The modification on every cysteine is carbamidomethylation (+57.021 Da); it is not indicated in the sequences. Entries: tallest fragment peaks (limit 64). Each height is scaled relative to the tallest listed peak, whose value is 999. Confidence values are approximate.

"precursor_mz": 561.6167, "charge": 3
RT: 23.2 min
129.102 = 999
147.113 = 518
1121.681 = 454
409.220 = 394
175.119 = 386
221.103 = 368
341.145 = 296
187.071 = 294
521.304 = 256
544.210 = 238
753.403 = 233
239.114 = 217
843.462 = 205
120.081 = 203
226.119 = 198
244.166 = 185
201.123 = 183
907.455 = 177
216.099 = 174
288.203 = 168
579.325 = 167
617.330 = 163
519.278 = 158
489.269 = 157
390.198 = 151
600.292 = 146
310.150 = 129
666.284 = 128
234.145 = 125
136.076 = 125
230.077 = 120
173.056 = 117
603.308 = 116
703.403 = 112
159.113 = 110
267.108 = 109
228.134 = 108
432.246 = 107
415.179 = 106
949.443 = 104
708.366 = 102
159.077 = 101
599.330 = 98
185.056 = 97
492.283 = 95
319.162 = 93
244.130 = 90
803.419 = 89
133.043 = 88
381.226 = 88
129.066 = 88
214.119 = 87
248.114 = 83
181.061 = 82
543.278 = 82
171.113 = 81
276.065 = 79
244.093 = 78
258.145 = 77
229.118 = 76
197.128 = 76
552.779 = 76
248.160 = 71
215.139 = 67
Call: HTAVLGEGDSVQVENK
Posterior probability: 99%
Competing matches: none close
PTMs: none | Error: +0.7 ppm | Protein: Pirin (PIR, A0A8C0YXE9) | Residues: 216-231 | Species: Canis lupus | Measured neutral mass: 1681.828 Da | Residues the ladder does not order: H1-T2, L5-G6, G8-D9, S10-V11, E14-N15
Annotated peaks:
- 129.102: y1-H2O
- 147.113: y1
- 409.220: b4
- 221.103: b2-H2O
- 239.114: b2
- 579.325: b6
- 617.330: y5
- 489.269: y4
- 390.198: y3
- 310.150: b3
- 949.443: b10-H2O
- 708.366: b7
- 244.130: y2-NH3
- 803.419: y7
- 381.226: a4
- 244.093: GEG internal

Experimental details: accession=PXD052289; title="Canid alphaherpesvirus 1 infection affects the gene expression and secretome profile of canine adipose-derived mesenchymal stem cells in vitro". Species sampled: Canis lupus familiaris. Conditioned DMEM low glucose collected 48 h after infection (MOI 0.5) or mock; DTT/iodoacetamide, TCA/deoxycholate precipitation, trypsin digestion; EASY-nLC 1200 2 h gradient, Q Exactive Plus DDA top12; spectral counting. Protein cleavage by trypsin. The mass spectrometer used for acquisition was Q Exactive Plus.